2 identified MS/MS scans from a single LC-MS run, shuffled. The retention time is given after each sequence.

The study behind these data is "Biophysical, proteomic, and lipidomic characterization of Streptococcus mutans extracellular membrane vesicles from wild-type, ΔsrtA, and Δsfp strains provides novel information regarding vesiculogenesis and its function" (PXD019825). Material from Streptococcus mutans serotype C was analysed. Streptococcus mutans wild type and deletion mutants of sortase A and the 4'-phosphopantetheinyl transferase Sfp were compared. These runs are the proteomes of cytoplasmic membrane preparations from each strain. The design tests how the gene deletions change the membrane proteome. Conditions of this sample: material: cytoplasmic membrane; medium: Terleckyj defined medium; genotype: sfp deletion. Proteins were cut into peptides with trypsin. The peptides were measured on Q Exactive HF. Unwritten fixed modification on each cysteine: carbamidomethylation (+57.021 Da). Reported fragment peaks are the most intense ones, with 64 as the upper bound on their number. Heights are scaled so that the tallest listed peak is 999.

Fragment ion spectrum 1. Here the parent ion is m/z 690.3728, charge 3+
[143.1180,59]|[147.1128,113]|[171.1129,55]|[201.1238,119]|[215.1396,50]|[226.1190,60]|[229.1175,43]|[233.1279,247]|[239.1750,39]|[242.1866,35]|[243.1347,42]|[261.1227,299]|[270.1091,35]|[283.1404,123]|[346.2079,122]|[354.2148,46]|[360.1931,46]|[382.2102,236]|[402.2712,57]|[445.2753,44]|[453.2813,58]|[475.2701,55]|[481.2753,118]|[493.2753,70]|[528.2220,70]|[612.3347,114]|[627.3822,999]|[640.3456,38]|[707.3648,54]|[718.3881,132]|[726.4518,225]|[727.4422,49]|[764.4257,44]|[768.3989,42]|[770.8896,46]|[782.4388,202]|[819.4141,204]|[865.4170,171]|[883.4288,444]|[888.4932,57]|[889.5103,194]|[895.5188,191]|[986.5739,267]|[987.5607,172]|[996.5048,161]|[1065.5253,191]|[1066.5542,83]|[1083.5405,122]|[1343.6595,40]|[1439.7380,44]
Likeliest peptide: ELIHFGADISPYVPQGVVK, confident, 99%
Ion assignments:
y1	147.11
y4	402.27
y6	627.38
y7	726.45
y8	889.51
y9	986.57
b2	243.13
b4	493.28
b5	640.35
b7	768.40
b8	883.43
b9	996.50
b10	1083.54
b12	1343.66
b4-H2O	475.27
b8-H2O	865.42
b10-H2O	1065.53
a2	215.14
int(IS)	201.12
int(PQ)	226.12
int(DI)	229.12
int(PY-CO)	233.13
int(PY)	261.12
int(PQG)	283.14
int(PYV)	360.19
int(VPQG)	382.21
int(PQGVV)	481.28
Retention time: 92.3 min

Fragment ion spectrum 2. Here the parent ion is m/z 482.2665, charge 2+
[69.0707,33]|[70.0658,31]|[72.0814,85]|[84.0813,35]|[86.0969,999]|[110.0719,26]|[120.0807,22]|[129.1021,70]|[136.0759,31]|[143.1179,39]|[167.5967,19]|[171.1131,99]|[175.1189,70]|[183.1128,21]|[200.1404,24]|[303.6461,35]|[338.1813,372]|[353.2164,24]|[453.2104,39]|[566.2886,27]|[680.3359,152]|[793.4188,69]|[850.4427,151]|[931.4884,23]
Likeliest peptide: IGLNIDYR, confident, 99%
Ion assignments:
y1	175.12
y2	338.18
y3	453.21
y4	566.29
y5	680.34
y6	793.42
y7	850.44
b2	171.11
a2	143.12
imm(L/I)	86.10
imm(Y)	136.08
Retention time: 56.5 min